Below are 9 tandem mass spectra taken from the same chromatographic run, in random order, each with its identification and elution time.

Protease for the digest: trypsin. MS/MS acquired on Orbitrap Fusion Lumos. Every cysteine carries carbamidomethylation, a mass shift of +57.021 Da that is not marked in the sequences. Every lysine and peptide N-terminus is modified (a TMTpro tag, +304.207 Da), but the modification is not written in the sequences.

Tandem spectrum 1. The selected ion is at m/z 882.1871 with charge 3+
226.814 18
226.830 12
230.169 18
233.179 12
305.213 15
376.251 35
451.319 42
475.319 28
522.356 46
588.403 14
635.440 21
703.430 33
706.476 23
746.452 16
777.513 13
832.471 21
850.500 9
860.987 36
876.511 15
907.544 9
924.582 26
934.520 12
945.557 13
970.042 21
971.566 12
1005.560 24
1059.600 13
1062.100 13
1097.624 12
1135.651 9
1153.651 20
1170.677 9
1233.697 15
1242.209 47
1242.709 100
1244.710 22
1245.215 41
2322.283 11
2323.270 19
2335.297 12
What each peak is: [(305.213, "tag ion"), (376.251, "b1"), (451.319, "y1"), (475.319, "b2"), (522.356, "y2"), (588.403, "b3"), (635.440, "y3"), (703.430, "b4"), (706.476, "y4"), (746.452, "b8++"), (777.513, "y5"), (832.471, "b5"), (850.500, "y11++"), (860.987, "b11++"), (876.511, "prec-NH3+++"), (924.582, "y6"), (934.520, "b12++"), (945.557, "b6"), (970.042, "b13++"), (971.566, "y13++"), (1005.560, "b14++"), (1059.600, "b7"), (1062.100, "b15++"), (1097.624, "b16++"), (1153.651, "y9")]
Candidates, best first:
- AVLDELNKGGDFAALAK, probability 0.99
Elution time: 82.9 minutes

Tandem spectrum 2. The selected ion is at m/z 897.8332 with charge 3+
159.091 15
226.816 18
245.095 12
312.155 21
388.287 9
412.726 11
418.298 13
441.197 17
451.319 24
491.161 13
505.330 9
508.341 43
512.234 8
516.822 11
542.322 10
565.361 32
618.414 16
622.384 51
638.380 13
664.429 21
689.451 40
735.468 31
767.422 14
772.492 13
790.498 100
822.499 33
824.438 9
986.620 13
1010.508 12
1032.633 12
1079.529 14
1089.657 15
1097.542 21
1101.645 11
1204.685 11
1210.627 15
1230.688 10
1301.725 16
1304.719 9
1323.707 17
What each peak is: [(159.091, "imm(W)"), (312.155, "PVD internal"), (418.298, "b1"), (441.197, "PVDE internal"), (451.319, "y1"), (505.330, "b2"), (508.341, "y2"), (512.234, "PVDEA internal"), (516.822, "y7++"), (618.414, "b3"), (622.384, "y3"), (689.451, "b4"), (735.468, "y4"), (772.492, "b5-H2O"), (790.498, "b5"), (822.499, "y5"), (986.620, "b7"), (1032.633, "y7"), (1089.657, "y8"), (1101.645, "b8"), (1204.685, "y9"), (1230.688, "b9"), (1301.725, "b10")]
Candidates, best first:
- LSLATPVDEAWDGPLSLNGK, probability 0.99
Elution time: 88.4 minutes

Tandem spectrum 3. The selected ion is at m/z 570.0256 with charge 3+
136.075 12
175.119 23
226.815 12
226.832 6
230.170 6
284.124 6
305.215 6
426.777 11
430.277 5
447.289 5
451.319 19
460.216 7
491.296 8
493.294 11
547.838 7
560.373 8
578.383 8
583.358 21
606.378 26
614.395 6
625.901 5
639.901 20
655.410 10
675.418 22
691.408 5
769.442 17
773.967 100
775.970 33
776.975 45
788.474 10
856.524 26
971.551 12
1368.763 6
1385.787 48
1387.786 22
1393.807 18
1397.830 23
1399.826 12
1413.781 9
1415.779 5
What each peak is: [(175.119, "y1"), (305.215, "tag ion"), (426.777, "b2++"), (430.277, "y4"), (491.296, "b3++"), (547.838, "b4++"), (583.358, "b5++"), (614.395, "y6"), (639.901, "b6++"), (675.418, "b7++"), (856.524, "y8"), (971.551, "y9")]
Candidates, best first:
- KDELALALAR, probability 0.99
Elution time: 67.5 minutes

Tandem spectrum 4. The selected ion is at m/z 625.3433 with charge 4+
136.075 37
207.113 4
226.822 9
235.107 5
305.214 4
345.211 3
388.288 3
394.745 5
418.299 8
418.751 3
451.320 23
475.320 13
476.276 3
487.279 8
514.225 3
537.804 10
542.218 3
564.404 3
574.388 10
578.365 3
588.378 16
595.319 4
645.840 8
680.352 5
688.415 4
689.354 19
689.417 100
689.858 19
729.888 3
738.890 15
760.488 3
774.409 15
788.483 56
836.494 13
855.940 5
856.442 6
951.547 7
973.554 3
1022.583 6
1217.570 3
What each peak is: [(136.075, "imm(Y)"), (207.113, "YA-CO internal"), (235.107, "YA internal"), (305.214, "tag ion"), (418.299, "b1"), (418.751, "y4++"), (451.320, "y1"), (475.320, "b2"), (487.279, "y5++"), (537.804, "y6++"), (574.388, "b3"), (588.378, "y2"), (595.319, "y7++"), (645.840, "y8++"), (680.352, "y9-H2O++"), (689.354, "y9++"), (689.417, "b4"), (689.858, "y9++ M+1"), (729.888, "y10-H2O++"), (738.890, "y10++"), (760.488, "a5"), (774.409, "y11++"), (788.483, "b5"), (836.494, "y4"), (855.940, "y12++"), (856.442, "y12++ M+1"), (951.547, "b6"), (973.554, "y5"), (1022.583, "b7")]
Candidates, best first:
- LGVDVYAVSTDTHFTHK, probability 0.95
- LGVDVYAVSTDTHTFHK, probability 0.05
Elution time: 69.3 minutes

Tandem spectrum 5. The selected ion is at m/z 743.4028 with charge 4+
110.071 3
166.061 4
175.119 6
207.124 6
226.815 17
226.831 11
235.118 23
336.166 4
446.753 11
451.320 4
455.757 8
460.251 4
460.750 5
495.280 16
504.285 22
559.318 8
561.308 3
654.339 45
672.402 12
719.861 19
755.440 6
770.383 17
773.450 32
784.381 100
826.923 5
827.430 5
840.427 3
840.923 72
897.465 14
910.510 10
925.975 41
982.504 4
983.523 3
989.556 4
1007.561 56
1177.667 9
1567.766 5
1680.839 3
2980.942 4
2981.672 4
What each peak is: [(110.071, "imm(H)"), (175.119, "y1"), (207.124, "PH-CO internal"), (235.118, "PH internal"), (336.166, "PHT internal"), (446.753, "y8-H2O++"), (455.757, "y8++"), (460.251, "y4"), (495.280, "y9-H2O++"), (504.285, "y9++"), (559.318, "y5"), (561.308, "b7++"), (654.339, "b9++"), (672.402, "y6"), (719.861, "b10++"), (755.440, "y7-H2O"), (773.450, "y7"), (784.381, "b11++"), (840.923, "b12++"), (897.465, "b13++"), (910.510, "y8"), (925.975, "b14++"), (989.556, "y9-H2O"), (1007.561, "y9"), (1177.667, "y11"), (1567.766, "b11"), (1680.839, "b12")]
Candidates, best first:
- ERPGVMFADMELIGIPHTIVLGDR, probability 0.99
Elution time: 87.7 minutes

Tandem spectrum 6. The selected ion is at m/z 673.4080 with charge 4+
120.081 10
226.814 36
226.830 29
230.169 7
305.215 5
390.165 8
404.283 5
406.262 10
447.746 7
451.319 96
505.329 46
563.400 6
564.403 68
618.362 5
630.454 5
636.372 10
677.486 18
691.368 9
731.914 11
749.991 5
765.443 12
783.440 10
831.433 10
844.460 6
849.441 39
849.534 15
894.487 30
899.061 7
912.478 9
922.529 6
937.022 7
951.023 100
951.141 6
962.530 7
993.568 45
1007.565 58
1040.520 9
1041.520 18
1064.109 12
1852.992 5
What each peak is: [(305.215, "tag ion"), (390.165, "PYE internal"), (406.262, "b1"), (451.319, "y1"), (505.329, "b2"), (564.403, "y2"), (677.486, "y3"), (731.914, "b10++"), (765.443, "b4"), (844.460, "b12++"), (849.534, "y13++"), (894.487, "b5"), (899.061, "y14++"), (951.023, "b15++"), (1007.565, "b16++"), (1064.109, "b17++")]
Candidates, best first:
- TVPYEVAEIRPQVGGIIIK, probability 0.99
Elution time: 82.7 minutes

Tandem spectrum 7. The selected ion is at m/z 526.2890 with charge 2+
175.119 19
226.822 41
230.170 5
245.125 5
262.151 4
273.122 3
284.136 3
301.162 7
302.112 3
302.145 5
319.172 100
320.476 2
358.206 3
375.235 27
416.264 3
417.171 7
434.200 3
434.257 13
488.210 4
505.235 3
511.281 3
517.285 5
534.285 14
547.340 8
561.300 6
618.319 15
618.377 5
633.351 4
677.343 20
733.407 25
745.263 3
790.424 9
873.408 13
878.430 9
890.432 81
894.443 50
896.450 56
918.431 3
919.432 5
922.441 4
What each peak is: [(175.119, "y1"), (245.125, "y2-NH3"), (262.151, "y2"), (301.162, "y3-H2O"), (302.145, "y3-NH3"), (319.172, "y3"), (417.171, "y4-NH3"), (434.200, "y4"), (434.257, "b1"), (488.210, "y5-NH3"), (505.235, "y5"), (517.285, "prec-H2O++"), (547.340, "b2"), (618.319, "y6"), (618.377, "b3"), (733.407, "b4"), (790.424, "b5")]
Candidates, best first:
- ELADGSR, probability 0.95
Elution time: 31.5 minutes

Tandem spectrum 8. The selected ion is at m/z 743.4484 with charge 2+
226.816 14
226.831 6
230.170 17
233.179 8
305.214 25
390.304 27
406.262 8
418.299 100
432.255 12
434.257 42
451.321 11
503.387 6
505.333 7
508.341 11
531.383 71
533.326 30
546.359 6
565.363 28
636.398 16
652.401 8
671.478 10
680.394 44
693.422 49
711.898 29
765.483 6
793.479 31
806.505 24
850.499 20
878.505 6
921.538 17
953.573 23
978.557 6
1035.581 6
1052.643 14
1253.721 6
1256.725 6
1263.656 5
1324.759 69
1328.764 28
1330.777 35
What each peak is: [(305.214, "tag ion"), (406.262, "a1"), (434.257, "b1"), (451.321, "y1"), (505.333, "a2"), (508.341, "y2"), (533.326, "b2"), (565.363, "y3"), (636.398, "y4"), (652.401, "a3"), (680.394, "b3"), (693.422, "y5"), (765.483, "a4"), (793.479, "b4"), (806.505, "y6"), (850.499, "b5"), (921.538, "b6"), (953.573, "y7"), (978.557, "b7"), (1035.581, "b8"), (1052.643, "y8")]
Candidates, best first:
- EVFLGAGGK, probability 0.99
Elution time: 65.0 minutes

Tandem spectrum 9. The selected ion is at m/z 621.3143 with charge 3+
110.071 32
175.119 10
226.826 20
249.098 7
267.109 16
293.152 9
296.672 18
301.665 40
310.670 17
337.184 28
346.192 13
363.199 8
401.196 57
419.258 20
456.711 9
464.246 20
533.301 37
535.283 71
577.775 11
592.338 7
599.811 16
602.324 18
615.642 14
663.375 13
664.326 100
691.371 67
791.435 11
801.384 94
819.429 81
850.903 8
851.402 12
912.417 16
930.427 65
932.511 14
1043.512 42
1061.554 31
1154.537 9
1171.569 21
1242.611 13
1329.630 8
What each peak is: [(110.071, "imm(H)"), (175.119, "y1"), (249.098, "EH-H2O internal"), (267.109, "EH internal"), (363.199, "y3"), (401.196, "y7++"), (419.258, "b1"), (456.711, "y8-H2O++"), (464.246, "y4"), (533.301, "b2"), (535.283, "y5"), (577.775, "y10-NH3++"), (592.338, "a3"), (599.811, "b8++"), (602.324, "b3-H2O"), (615.642, "prec-NH3+++"), (663.375, "a4"), (664.326, "y6"), (691.371, "b4"), (791.435, "a5"), (801.384, "y7"), (819.429, "b5"), (912.417, "y8-H2O"), (930.427, "y8"), (932.511, "b6"), (1043.512, "y9"), (1061.554, "b7"), (1154.537, "y10-NH3"), (1171.569, "y10"), (1242.611, "y11"), (1329.630, "y12")]
Candidates, best first:
- NNSAQLEHEATTSR, probability 0.99
Elution time: 33.1 minutes